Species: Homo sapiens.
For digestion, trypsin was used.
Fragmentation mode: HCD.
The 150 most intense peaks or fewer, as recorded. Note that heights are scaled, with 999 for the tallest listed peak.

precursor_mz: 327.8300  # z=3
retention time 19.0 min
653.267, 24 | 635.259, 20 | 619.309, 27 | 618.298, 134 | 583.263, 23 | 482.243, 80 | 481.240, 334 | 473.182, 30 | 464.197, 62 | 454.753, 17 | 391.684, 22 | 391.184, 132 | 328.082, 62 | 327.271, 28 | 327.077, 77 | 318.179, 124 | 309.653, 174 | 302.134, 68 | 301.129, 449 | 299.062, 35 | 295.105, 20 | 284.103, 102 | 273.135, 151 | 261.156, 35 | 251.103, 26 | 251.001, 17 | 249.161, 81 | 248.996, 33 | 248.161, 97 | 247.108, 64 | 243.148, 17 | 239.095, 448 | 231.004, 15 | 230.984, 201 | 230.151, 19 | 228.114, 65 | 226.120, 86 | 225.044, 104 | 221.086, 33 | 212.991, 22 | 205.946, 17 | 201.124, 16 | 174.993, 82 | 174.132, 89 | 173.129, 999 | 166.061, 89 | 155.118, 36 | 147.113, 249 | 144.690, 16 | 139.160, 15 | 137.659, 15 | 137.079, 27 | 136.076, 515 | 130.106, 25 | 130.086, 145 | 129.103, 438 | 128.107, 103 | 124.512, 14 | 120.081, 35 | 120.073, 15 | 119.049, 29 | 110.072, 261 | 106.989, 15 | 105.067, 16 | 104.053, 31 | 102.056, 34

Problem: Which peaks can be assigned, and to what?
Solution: 147.113: y1+ +K, 261.156: y2+ +N, 318.179: y3+ +G, 481.240: y4+ +Y, 618.298: y5+ +H, 309.653: y5++, 391.184: y6++ +Y, 201.124: b2+ +SI, 129.103: y1-H2O+, 130.086: y1-NH3+, 173.129: a2+, 273.135: int. YH-CO, 301.129: int. YH, 110.072: imm(H), 136.076: imm(Y), 130.106: y1-H2O+ 13C, 137.079: imm(Y) 13C, 174.132: a2+ 13C, 302.134: int. YH 13C, 391.684: y6++ 13C, 482.243: y4+ 13C

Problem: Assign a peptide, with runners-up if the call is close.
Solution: SIYHYGNK
Posterior probability: 0.90
Not ruled out: -

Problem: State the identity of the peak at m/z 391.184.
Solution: The ion y6++ accounts for m/z 391.184: the last 6 residues (YHYGNK), charge 2+.

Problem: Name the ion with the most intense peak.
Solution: Identity of m/z 173.129: a2+ - the first 2 residues (SI), charge 1+, minus CO.